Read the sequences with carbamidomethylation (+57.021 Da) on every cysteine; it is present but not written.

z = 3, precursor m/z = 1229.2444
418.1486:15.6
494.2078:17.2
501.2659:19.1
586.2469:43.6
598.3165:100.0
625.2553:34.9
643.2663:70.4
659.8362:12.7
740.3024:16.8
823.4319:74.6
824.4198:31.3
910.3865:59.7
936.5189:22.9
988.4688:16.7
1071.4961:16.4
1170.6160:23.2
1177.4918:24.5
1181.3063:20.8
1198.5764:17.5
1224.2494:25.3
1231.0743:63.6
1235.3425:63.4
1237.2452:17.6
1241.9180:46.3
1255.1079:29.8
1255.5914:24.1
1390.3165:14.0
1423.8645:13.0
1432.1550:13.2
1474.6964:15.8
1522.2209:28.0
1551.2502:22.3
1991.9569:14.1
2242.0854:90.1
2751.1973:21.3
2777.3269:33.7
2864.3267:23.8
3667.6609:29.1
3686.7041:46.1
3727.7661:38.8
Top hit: TGDSGPAGPP[+15.9949]GPP[+15.9949]GP[+15.9949]PGPPGPPSGGYDFSFLPQPPQEK
Conf.: speculative
Close rivals: n/a
Explained peaks:
418.1486:15.6 = b5
494.2078:17.2 = ?
501.2659:19.1 = y4
586.2469:43.6 = b7
598.3165:100.0 = y5
625.2553:34.9 = b8-H2O
643.2663:70.4 = b8
659.8362:12.7 = ?
740.3024:16.8 = ?
823.4319:74.6 = y7
824.4198:31.3 = ?
910.3865:59.7 = b11
936.5189:22.9 = y8
988.4688:16.7 = ?
1071.4961:16.4 = ?
1170.6160:23.2 = y10
1177.4918:24.5 = b14
1181.3063:20.8 = ?
1198.5764:17.5 = y23++
1224.2494:25.3 = ?
1231.0743:63.6 = ?
1235.3425:63.4 = ?
1237.2452:17.6 = ?
1241.9180:46.3 = ?
1255.1079:29.8 = y24++
1255.5914:24.1 = ?
1390.3165:14.0 = ?
1423.8645:13.0 = ?
1432.1550:13.2 = ?
1474.6964:15.8 = ?
1522.2209:28.0 = y30++
1551.2502:22.3 = ?
1991.9569:14.1 = ?
2242.0854:90.1 = y21
2751.1973:21.3 = ?
2777.3269:33.7 = ?
2864.3267:23.8 = ?
3667.6609:29.1 = ?
3686.7041:46.1 = ?
3727.7661:38.8 = ?

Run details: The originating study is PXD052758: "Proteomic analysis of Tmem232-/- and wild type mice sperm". The specimen is from Mus musculus. The digest was prepared with trypsin. Which instrument? timsTOF Pro. These are deconvoluted peaks, so an ion of higher charge, the precursor included, can appear at its 1+ m/z.